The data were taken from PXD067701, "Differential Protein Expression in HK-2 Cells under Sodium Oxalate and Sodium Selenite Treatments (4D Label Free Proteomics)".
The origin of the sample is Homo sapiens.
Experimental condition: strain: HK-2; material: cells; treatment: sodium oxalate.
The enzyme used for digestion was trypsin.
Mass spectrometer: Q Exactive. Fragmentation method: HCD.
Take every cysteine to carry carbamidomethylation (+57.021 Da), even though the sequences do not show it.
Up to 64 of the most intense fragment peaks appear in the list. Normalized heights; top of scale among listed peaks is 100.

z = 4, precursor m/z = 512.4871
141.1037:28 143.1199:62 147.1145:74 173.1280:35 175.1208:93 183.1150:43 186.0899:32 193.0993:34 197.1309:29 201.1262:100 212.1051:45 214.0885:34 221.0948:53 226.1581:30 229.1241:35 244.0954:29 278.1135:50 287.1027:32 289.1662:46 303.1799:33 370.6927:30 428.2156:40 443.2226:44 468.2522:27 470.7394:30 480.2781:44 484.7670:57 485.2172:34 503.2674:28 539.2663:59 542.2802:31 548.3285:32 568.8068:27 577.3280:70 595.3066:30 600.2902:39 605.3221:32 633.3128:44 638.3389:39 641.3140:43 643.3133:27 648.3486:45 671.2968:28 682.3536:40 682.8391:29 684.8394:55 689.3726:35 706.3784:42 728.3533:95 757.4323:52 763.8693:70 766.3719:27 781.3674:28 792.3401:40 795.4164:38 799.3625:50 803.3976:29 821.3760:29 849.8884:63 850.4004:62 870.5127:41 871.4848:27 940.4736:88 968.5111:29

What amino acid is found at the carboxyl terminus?
Arginine, written R.

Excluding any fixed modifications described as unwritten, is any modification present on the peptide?
None.

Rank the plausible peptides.
- YGGAGDASSGFHGGHFVHMR [99%]

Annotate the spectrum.
175.1208 → y(1)
443.2226 → y(3)
689.3726 → y(5)
940.4736 → y(8)
470.7394 → y(8)²⁺
539.2663 → y(9)²⁺
641.3140 → y(11)²⁺
684.8394 → y(12)²⁺
728.3533 → y(13)²⁺
763.8693 → y(14)²⁺
821.3760 → y(15)²⁺
849.8884 → y(16)²⁺
221.0948 → b(2)
278.1135 → b(3)
193.0993 → a(2)
186.0899 → int(GGA)
244.0954 → int(AGD)

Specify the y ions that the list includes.
y1, y3, y5, y8, y9, y11, y12, y13, y14, y15 and y16.

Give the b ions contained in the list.
b2 and b3.